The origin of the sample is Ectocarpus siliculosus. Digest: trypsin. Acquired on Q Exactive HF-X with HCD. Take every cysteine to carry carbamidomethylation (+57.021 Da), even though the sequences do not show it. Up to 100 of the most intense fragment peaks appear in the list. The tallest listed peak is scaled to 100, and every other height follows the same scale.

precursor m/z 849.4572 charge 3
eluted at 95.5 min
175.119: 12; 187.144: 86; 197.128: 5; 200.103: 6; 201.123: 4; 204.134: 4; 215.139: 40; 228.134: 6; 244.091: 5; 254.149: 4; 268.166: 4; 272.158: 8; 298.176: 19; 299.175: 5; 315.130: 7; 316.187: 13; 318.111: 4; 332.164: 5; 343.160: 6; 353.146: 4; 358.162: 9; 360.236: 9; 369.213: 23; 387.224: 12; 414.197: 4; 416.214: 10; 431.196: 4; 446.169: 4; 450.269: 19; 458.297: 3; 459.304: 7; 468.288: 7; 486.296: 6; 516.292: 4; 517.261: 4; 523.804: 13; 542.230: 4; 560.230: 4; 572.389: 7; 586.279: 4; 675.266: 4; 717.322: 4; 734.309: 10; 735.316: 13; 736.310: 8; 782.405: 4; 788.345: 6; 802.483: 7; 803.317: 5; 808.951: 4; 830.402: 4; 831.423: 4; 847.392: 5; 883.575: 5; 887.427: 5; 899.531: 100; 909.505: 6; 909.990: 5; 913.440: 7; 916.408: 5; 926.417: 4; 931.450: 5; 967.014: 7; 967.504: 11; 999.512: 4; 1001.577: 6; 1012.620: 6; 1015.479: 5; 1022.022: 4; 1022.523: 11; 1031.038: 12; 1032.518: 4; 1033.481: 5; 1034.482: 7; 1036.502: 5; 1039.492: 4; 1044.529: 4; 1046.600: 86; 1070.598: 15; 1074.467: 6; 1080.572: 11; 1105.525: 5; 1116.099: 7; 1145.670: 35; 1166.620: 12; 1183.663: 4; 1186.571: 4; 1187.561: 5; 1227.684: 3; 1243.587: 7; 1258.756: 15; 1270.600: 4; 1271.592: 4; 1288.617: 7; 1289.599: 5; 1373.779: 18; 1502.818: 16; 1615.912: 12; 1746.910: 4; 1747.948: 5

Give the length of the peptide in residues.
A total of 23 residues.

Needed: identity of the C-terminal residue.
Arginine, written R.

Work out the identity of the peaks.
ion	m/z
y8	899.531
a2	187.144
y9	1046.600
b2	215.139
y10	1145.670
b4-H2O	369.213
y8++	450.269
b3-H2O	298.176
y12	1373.779
y13	1502.818
y11	1258.756
b3	316.187
y9++	523.804
y1	175.119
y14	1615.912
b4	387.224
y18++	1031.038
y21++	1166.620
y18-NH3++	1022.523
y19++	1080.572
y3	360.236
LED internal	358.162
y7	802.483
QDA internal	315.130
y5	572.389
b9-H2O	913.440
y4	459.304
b12	1288.617
y17++	967.014
y20++	1116.099
VQ internal	228.134
VQD internal	343.160
b5	486.296
QD internal	244.091
b2-H2O	197.128
b9	931.450
b8-H2O	782.405
b12-NH3	1271.592
b12-H2O	1270.600
AVQD internal	414.197
QDAM internal	446.169
DAM internal	318.111
DAML internal	431.196
a5	458.297

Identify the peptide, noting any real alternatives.
1. TLTAVQDAMLEDLVFPTEIVGKR	99%
Likely co-fragmented peptide: AQFGTTAAGVFGSGWAWLGCTPDGK, charge 3, m/z 848.07; its peaks: b2 200.103, y2 204.134, y4 416.214, y5 517.261, y7 734.309, y8 847.392, y9 1033.481